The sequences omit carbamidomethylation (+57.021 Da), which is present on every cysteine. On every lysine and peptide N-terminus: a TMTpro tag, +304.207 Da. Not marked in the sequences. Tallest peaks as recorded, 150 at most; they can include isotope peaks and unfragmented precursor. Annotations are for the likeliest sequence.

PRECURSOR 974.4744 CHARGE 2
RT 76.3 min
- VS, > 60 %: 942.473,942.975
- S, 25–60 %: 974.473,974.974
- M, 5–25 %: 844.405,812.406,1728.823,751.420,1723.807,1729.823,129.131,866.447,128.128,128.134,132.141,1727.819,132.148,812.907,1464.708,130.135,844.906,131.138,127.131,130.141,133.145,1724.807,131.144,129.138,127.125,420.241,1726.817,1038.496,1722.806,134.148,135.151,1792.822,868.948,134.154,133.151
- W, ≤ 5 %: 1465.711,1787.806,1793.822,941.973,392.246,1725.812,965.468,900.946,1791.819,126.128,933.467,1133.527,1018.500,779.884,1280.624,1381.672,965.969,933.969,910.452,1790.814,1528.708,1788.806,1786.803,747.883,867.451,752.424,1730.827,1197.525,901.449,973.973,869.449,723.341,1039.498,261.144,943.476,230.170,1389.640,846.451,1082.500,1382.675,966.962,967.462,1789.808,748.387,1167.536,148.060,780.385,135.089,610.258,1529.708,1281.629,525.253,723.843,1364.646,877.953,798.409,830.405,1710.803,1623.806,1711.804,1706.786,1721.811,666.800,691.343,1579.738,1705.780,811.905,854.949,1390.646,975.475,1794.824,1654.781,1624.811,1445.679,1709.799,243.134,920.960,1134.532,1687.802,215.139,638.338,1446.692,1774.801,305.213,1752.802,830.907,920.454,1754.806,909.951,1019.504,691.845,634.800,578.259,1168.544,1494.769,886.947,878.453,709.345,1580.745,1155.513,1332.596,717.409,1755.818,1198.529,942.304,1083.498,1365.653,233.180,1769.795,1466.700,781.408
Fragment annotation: prec-CH4SO²⁺ (942.473); prec-CH4SO²⁺ iso1 (942.975); prec²⁺ (974.473); prec²⁺ iso1 (974.974); y6 (751.420); reporter (129.131); y7 (866.447); reporter (128.128); reporter (128.134); reporter (132.141); reporter (132.148); y13-CH4SO (1464.708); reporter (130.135); reporter (131.138); reporter (127.131); reporter (130.141); reporter (133.145); reporter (131.144); reporter (129.138); reporter (127.125); b1 (420.241); y9 (1038.496); reporter (134.148); reporter (135.151); reporter (134.154); reporter (133.151); y13-CH4SO iso1 (1465.711); a1 (392.246); prec-H2O²⁺ (965.468); reporter (126.128); b8-CH4SO (1133.527); b7-CH4SO (1018.500); y11 (1280.624); y12 (1381.672); prec-H2O²⁺ iso1 (965.969); b5 (910.452); y13 (1528.708); y7 iso1 (867.451); y6 iso1 (752.424); b8 (1197.525); y9 iso1 (1039.498); y2 (261.144); prec-CH4SO²⁺ iso2 (943.476); b5-CH4SO (846.451); b7 (1082.500); y12 iso1 (1382.675); y10 (1167.536); y1 (148.060); y13 iso1 (1529.708); y11 iso1 (1281.629); y4 (525.253); b12-CH4SO (1623.806); prec²⁺ iso2 (975.475); b12-CH4SO iso1 (1624.811); y2-H2O (243.134); b8-CH4SO iso1 (1134.532); b12 (1687.802); y5 (638.338); whole tag (305.213); b7-CH4SO iso1 (1019.504); y10 iso1 (1168.544); b4-CH4SO (717.409); b8 iso1 (1198.529); b7 iso1 (1083.498); b4 (781.408)
Top hit: DM(ox)TLEGDDLILEIE and a sodium ion in place of a proton (+21.982 Da), position not fixed by the fragments
Probability: 0.90
Could also be: none
Neutral mass: 1946.934 Da

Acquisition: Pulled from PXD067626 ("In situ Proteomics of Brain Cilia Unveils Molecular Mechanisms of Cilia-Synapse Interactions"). Derived from Mus musculus. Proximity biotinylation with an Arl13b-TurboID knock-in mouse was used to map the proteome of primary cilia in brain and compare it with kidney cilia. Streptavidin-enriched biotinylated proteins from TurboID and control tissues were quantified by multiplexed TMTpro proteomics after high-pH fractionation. Recorded for this sample: extract: streptavidin-enriched biotinylated proteins. Digestion enzyme: trypsin. The method of fragmentation was HCD.